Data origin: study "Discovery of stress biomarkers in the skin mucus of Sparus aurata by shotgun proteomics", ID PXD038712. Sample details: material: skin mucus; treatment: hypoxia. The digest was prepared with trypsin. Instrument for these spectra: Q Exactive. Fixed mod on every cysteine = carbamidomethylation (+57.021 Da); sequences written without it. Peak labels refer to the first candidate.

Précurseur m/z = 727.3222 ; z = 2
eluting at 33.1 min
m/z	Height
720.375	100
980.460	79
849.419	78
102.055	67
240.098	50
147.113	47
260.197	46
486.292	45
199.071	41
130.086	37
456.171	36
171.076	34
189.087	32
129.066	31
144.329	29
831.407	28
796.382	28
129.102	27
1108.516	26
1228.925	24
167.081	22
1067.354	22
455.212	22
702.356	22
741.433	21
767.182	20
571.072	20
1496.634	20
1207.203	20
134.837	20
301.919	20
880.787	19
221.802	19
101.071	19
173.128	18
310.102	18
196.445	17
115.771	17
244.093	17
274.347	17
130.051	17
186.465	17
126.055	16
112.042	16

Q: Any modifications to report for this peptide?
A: No, nothing to report.

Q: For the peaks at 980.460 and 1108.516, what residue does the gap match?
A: Gap: 128.056 | Match: glutamine (Q) | Residue mass: 128.059

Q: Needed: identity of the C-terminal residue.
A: The residue is lysine (K).

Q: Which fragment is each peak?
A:
720.375: y6
980.460: y8
849.419: y7
102.055: a1
147.113: y1
260.197: y2
199.071: b2-H2O
130.086: y1-NH3
456.171: b4-H2O
189.087: a2
831.407: y7-H2O
129.102: y1-H2O
1108.516: y9
101.071: immonium Q

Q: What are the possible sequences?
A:
1. ESEQMETETELK (0.99)

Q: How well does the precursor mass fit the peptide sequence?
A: The calculated m/z equals 727.3218; accordingly, the error equals +0.6 ppm.